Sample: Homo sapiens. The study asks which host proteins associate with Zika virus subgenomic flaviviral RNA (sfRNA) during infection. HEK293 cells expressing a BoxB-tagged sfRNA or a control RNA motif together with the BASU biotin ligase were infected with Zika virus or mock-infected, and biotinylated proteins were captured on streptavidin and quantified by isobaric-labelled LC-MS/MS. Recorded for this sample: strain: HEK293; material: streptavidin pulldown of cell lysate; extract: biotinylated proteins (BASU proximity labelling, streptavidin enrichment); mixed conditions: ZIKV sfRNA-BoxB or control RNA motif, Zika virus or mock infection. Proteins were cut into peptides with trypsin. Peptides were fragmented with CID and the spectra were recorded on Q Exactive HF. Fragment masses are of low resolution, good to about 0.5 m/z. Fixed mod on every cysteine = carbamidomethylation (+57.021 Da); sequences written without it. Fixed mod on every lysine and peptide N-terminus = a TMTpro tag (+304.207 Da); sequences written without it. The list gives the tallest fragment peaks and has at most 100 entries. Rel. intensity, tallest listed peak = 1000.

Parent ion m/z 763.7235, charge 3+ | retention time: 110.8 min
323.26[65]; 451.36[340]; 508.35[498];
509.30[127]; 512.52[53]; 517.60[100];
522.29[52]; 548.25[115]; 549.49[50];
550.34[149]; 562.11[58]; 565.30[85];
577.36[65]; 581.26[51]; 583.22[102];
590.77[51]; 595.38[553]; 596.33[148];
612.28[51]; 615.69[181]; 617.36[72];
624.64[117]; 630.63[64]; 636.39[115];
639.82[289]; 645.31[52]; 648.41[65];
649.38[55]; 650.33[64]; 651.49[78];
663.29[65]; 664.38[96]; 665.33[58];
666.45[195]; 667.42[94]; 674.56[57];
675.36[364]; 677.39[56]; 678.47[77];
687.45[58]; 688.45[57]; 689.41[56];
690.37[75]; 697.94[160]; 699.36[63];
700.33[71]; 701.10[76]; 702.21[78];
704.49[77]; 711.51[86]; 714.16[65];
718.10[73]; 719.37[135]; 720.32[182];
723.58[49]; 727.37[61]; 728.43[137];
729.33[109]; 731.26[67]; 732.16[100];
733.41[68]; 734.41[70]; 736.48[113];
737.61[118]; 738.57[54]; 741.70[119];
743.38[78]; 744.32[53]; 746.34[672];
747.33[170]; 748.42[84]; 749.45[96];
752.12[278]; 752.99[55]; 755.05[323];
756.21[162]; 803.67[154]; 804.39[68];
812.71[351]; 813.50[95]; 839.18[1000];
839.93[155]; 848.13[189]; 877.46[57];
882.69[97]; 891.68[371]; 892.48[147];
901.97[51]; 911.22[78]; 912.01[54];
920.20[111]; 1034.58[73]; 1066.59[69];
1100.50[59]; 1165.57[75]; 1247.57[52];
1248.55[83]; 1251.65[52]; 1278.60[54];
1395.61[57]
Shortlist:
* DFETSDTFFQTASGK [0.99]
Precursor mass error: +1.3 ppm | Share of listed intensity explained: 38% | Cleavages seen: 7 of 14 | Residues the ladder does not order: D1-T7, Q10-T11
Explained peaks: 451.36: y1, 508.35: y2, 595.38: y3, 666.45: y4, 1100.50: b7, 1247.57: b8, 624.64: b8²⁺, 697.94: b9²⁺, 812.71: b11²⁺, 848.13: b12²⁺, 891.68: b13²⁺, 920.20: b14²⁺, 577.36: y3-H2O, 648.41: y4-H2O, 749.45: y5-H2O, 803.67: b11-H2O²⁺, 839.18: b12-H2O²⁺, 882.69: b13-H2O²⁺, 509.30: y2+i, 596.33: y3+i, 667.42: y4+i